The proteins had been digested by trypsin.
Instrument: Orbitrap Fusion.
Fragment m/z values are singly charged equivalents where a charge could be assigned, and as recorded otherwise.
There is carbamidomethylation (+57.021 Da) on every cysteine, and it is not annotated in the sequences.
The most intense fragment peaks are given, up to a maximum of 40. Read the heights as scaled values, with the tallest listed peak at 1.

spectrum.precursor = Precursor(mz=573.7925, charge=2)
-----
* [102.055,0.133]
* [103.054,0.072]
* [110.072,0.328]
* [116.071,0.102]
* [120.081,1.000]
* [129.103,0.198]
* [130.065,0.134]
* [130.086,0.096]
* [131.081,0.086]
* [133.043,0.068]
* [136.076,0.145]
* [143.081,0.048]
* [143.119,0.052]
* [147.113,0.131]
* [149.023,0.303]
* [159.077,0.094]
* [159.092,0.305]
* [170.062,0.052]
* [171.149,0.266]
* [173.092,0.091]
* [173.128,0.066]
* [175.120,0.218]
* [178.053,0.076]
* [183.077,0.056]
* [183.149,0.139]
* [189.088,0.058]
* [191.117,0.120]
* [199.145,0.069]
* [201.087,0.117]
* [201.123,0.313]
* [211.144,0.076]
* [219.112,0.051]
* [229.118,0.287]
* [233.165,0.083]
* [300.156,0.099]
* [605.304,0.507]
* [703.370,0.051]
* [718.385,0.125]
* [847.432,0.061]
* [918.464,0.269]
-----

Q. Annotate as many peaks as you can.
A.
y1 175.120
y5 605.304
y6 718.385
y7 847.432
y8 918.464
b2 229.118
b3 300.156
a2 201.123
EA-CO internal 173.092
EA-H2O internal 183.077
LP-CO internal 183.149
FA-CO internal 191.117
EA internal 201.087
LP internal 211.144
FA internal 219.112
immonium E 102.055
immonium F 120.081

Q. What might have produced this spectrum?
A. VEAELPFADR, probability 0.99

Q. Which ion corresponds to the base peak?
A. mz=120.081; ion=immonium F; description=the immonium ion of phenylalanine

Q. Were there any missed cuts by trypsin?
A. The peptide contains none.